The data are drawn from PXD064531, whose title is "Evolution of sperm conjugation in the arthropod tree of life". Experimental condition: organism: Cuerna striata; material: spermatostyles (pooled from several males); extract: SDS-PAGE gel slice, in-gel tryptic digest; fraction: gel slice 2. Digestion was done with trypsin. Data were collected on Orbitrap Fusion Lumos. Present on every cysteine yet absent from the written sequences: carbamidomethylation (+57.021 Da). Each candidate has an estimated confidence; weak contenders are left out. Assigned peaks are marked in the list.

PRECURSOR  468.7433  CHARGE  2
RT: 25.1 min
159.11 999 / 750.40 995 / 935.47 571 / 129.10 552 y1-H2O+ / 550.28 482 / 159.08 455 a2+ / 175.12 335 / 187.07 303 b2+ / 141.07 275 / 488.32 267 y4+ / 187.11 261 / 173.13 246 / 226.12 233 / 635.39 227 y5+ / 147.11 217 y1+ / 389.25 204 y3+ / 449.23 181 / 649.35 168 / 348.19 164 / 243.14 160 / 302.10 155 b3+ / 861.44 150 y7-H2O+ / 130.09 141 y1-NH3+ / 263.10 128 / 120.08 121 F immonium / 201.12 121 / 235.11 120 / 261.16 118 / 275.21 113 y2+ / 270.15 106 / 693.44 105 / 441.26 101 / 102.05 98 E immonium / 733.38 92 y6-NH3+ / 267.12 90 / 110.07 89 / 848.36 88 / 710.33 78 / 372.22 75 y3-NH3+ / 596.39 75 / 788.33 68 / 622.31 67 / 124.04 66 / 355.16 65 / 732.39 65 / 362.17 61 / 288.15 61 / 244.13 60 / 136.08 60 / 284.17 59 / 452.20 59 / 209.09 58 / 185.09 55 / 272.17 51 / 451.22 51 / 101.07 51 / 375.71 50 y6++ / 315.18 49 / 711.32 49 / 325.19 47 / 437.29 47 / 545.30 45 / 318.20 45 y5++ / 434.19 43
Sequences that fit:
1. GEDFVNKK | almost certain
Mods: none | Calculated monoisotopic mass: 935.4712 Da | Error: +0.9 ppm | Bond coverage: 6 of 7 | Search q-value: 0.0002 | Protein: Malate dehydrogenase (g.17591, A0A1B6F1E5) | Position in protein: 334-341
Looks chimeric with: SVTVTTSNK [z=2] - 187.11 (b2+), 261.16 (y2+), 288.15 (b3+), 348.19 (y3+), 449.23 (y4+), 550.28 (y5+), 649.35 (y6+), 750.40 (y7+)